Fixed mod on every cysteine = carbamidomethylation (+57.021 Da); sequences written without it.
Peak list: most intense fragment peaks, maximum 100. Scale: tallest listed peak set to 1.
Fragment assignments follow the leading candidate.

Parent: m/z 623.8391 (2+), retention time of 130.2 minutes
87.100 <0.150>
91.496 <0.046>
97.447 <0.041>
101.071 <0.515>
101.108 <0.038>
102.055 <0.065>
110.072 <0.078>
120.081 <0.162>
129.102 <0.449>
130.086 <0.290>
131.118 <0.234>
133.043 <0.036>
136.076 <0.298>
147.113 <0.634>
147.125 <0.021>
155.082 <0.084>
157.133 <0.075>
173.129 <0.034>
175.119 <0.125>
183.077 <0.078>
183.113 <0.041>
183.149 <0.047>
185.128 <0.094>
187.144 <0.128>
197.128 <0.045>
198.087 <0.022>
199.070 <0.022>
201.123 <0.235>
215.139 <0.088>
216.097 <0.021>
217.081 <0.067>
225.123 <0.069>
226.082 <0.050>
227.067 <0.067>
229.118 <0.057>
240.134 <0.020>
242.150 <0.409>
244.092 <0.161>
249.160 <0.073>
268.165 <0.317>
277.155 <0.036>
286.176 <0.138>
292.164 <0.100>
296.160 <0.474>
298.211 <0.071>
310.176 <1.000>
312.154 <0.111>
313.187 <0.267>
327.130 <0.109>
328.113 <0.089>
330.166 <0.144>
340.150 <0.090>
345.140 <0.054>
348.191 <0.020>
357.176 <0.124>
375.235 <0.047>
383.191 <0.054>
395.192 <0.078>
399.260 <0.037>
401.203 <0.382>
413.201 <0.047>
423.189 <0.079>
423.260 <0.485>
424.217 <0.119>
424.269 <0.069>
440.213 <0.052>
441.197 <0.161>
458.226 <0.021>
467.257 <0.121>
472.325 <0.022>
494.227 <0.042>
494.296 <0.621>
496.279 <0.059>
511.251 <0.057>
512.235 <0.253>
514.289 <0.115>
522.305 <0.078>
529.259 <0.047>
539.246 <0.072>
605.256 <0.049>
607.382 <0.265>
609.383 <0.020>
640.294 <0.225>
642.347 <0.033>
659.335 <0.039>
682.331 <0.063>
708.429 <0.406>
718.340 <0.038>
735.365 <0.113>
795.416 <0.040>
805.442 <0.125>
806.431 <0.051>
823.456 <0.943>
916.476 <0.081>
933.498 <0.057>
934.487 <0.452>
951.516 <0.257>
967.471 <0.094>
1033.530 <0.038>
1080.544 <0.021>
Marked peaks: 147.113 y1+, 310.176 y2+, 423.260 y3+, 494.296 y4+, 607.382 y5+, 708.429 y6+, 823.456 y7+, 951.516 y8+, 183.077 b2+, 296.160 b3+, 424.217 b4+, 539.246 b5+, 640.294 b6+, 129.102 y1-H2O+, 130.086 y1-NH3+, 292.164 y2-H2O+, 805.442 y7-H2O+, 806.431 y7-NH3+, 933.498 y8-H2O+, 934.487 y8-NH3+, 467.257 y8-H2O++, 735.365 b7-H2O+, 155.082 a2+, 268.165 a3+, 511.251 a5+, 157.133 internal AL-CO, 185.128 internal AL, 187.144 internal TL-CO, 197.128 internal TL-H2O, 199.070 internal DT-H2O, 215.139 internal TL, 216.097 internal QD-CO, 217.081 internal DT, 242.150 internal LQ, 244.092 internal QD, 249.160 internal LY-CO, 277.155 internal LY, 286.176 internal TLA, 298.211 internal LAL, 312.154 internal DTL-H2O, 313.187 internal ALQ, 327.130 internal QDT-H2O, 330.166 internal DTL, 345.140 internal QDT, 348.191 internal ALY, 357.176 internal LQD, 399.260 internal TLAL, 401.203 internal DTLA, 458.226 internal LQDT, 101.071 Imm-Q, 101.108 Imm-K, 136.076 Imm-Y
Candidate: (-17.03)-QALQDTLALYK
Reliability: firm
Alternatives: none close
Mods: cyclisation to pyroglutamate on the N-terminus
Calculated monoisotopic mass: 1245.6605 Da
Bonds covered: 9 of 10
Organism: Mus musculus
Observed mass: 1245.664 Da

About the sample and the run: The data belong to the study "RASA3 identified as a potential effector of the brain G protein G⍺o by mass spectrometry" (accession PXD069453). Organism(s): Mus musculus. Experimental condition: material: whole brain lysate immunoprecipitate; treatment: anti-Gαo IP, GTPγS; dose: 100 µM nucleotide; extract: gel plug in-gel tryptic digest. Enzyme used for proteolysis: trypsin. Mass spectrometer Q Exactive Plus, fragmentation HCD.